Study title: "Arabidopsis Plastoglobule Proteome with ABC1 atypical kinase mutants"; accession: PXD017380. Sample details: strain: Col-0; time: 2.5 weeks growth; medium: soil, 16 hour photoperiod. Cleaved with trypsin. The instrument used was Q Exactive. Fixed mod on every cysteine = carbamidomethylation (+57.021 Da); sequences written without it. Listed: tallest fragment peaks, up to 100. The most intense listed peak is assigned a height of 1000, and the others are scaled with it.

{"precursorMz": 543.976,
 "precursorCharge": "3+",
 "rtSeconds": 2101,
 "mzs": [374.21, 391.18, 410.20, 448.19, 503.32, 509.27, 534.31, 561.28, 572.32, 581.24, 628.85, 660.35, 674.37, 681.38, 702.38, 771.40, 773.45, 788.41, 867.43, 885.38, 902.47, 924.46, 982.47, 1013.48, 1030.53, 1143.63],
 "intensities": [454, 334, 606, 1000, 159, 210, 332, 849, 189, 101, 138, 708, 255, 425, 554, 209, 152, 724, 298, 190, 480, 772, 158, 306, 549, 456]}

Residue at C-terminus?
K, that is, lysine.

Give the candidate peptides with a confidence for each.
IIM(+15.99)LLQEVDHFKK (99%)

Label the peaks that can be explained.
674.37 [y5] | 773.45 [y6] | 902.47 [y7] | 1030.53 [y8] | 1143.63 [y9] | 572.32 [y9++] | 628.85 [y10++] | 702.38 [y11++] | 374.21 [b3]